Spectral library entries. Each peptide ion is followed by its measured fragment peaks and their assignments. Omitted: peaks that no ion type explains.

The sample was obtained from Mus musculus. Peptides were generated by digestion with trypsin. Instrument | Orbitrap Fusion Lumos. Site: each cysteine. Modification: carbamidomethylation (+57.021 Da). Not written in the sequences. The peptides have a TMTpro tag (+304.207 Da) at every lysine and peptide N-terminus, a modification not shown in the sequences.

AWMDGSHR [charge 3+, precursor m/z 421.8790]
- 110.071, 998 <imm H>
- 112.087, 36 <imm R-NH3>
- 156.593, 48 <y(2)^2+>
- 158.092, 100 <y(1)-NH3>
- 159.092, 381 <imm W>
- 175.119, 409 <y(1)>
- 200.108, 31 <y(3)^2+>
- 228.619, 20 <y(4)^2+>
- 305.214, 1000 <whole tag>
- 312.178, 68 <y(2)>
- 348.256, 294 <a(1)>
- 376.251, 1000 <b(1)>
- 399.210, 46 <y(3)>
- 439.205, 42 <y(4)-NH3>
- 456.231, 401 <y(4)>
- 534.336, 154 <a(2)>
- 553.247, 46 <y(5)-H2O>
- 562.330, 215 <b(2)>
- 571.258, 281 <y(5)>
- 702.297, 75 <y(6)>
Est. probability: 0.99

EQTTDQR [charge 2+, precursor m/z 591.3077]
- 112.087, 22 <imm R-NH3>
- 157.108, 15 <y(1)-H2O>
- 158.092, 27 <y(1)-NH3>
- 175.119, 139 <y(1)>
- 244.092, 15 <DQ internal>
- 285.167, 52 <y(2)-H2O>
- 286.151, 112 <y(2)-NH3>
- 303.177, 1000 <y(2)>
- 305.214, 25 <whole tag>
- 401.178, 18 <y(3)-NH3>
- 406.262, 21 <a(1)>
- 434.257, 91 <b(1)>
- 519.252, 13 <y(4)>
- 562.315, 71 <b(2)>
- 582.301, 13 <prec-H2O^2+>
- 620.299, 20 <y(5)>
- 645.351, 14 <b(3)-H2O>
- 663.363, 48 <b(3)>
- 730.347, 12 <y(6)-H2O>
- 731.332, 16 <y(6)-NH3>
- 748.358, 56 <y(6)>
- 764.411, 30 <b(4)>
- 861.426, 15 <b(5)-H2O>
- 879.437, 275 <b(5)>
- 1181.607, 446 <prec>
Est. probability: 0.99

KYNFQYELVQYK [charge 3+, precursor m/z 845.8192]
- 120.080, 139 <imm F>
- 136.075, 367 <imm Y>
- 305.214, 610 <whole tag>
- 369.261, 94 <b(1)^2+>
- 451.319, 1000 <y(1)>
- 507.815, 182 <b(3)^2+>
- 581.349, 211 <b(4)^2+>
- 614.382, 534 <y(2)>
- 724.431, 65 <y(3)-H2O>
- 725.413, 88 <y(3)-NH3>
- 737.516, 157 <b(1)>
- 742.442, 333 <y(3)>
- 791.430, 684 <b(7)^2+>
- 841.509, 73 <y(4)>
- 847.972, 171 <b(8)^2+>
- 954.589, 76 <y(5)>
- 1289.748, 718 <b(5)>
Est. probability: 0.99

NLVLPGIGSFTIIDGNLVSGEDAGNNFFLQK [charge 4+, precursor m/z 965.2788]
- 120.080, 141 <imm F>
- 155.081, 60 <PG internal>
- 172.071, 20 <GN internal>
- 183.149, 19 <LP-CO internal>
- 187.071, 17 <GE internal>
- 211.144, 32 <LP internal>
- 215.139, 23 <TI internal>
- 229.118, 18 <ID internal>
- 268.165, 49 <LPG internal>
- 285.155, 35 <GNL internal>
- 287.098, 50 <DGN internal>
- 305.214, 95 <whole tag>
- 325.187, 51 <PGIG internal>
- 400.182, 75 <IDGN internal>
- 412.218, 42 <PGIGS internal>
- 419.257, 94 <b(1)>
- 451.319, 430 <y(1)>
- 504.346, 33 <a(2)>
- 532.341, 219 <b(2)>
- 561.367, 29 <y(2)-H2O>
- 562.351, 127 <y(2)-NH3>
- 579.378, 265 <y(2)>
- 603.414, 51 <a(3)>
- 631.409, 517 <b(3)>
- 692.462, 265 <y(3)>
- 716.497, 33 <a(4)>
- 744.493, 1000 <b(4)>
- 839.530, 207 <y(4)>
- 898.567, 143 <b(6)>
- 983.656, 18 <a(7)>
- 986.598, 52 <y(5)>
- 1011.650, 114 <b(7)>
- 1068.671, 27 <b(8)>
- 1100.637, 24 <y(6)>
- 1137.690, 35 <b(9)-H2O>
- 1155.704, 24 <b(9)>
- 1271.707, 27 <y(8)>
- 1385.811, 56 <b(11)-H2O>
- 1403.817, 17 <b(11)>
- 1730.872, 16 <y(13)>
Est. probability: 0.99

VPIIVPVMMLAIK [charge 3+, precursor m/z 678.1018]
- 169.133, 119 <VP-CO internal>
- 185.128, 13 <LA internal>
- 197.128, 253 <VP internal>
- 263.088, 26 <MM internal>
- 296.197, 27 <VPV internal>
- 305.214, 195 <whole tag>
- 316.168, 16 <MLA internal>
- 324.228, 13 <PII internal>
- 328.169, 197 <PVM internal>
- 376.172, 14 <MML internal>
- 376.288, 190 <a(1)>
- 404.283, 667 <b(1)>
- 451.320, 726 <y(1)>
- 459.209, 48 <PVMM internal>
- 564.403, 365 <y(2)>
- 572.293, 14 <PVMML internal>
- 586.423, 24 <a(3)>
- 614.419, 286 <b(3)>
- 635.440, 265 <y(3)>
- 699.508, 20 <a(4)>
- 727.503, 621 <b(4)>
- 748.524, 116 <y(4)>
- 798.575, 13 <a(5)>
- 826.571, 1000 <b(5)>
- 879.563, 44 <y(5)>
- 923.625, 167 <b(6)>
- 1010.605, 17 <y(6)>
- 1022.692, 152 <b(7)>
- 1153.729, 27 <b(8)>
- 1206.722, 18 <y(8)>
Est. probability: 0.99

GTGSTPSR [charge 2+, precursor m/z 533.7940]
- 112.087, 34 <imm R-NH3>
- 157.108, 13 <y(1)-H2O>
- 158.092, 60 <y(1)-NH3>
- 175.119, 235 <y(1)>
- 245.124, 46 <y(2)-NH3>
- 262.151, 13 <y(2)>
- 305.214, 58 <whole tag>
- 342.177, 195 <y(3)-NH3>
- 359.203, 92 <y(3)>
- 362.236, 32 <b(1)>
- 442.240, 12 <y(4)-H2O>
- 443.224, 14 <y(4)-NH3>
- 460.251, 30 <y(4)>
- 463.283, 22 <b(2)>
- 520.305, 34 <b(3)>
- 524.788, 62 <prec-H2O^2+>
- 579.341, 25 <a(4)>
- 589.326, 34 <b(4)-H2O>
- 604.304, 25 <y(6)>
- 607.337, 80 <b(4)>
- 680.389, 57 <a(5)>
- 690.373, 46 <b(5)-H2O>
- 705.351, 14 <y(7)>
- 708.384, 132 <b(5)>
- 1066.580, 1000 <prec>
Est. probability: 0.99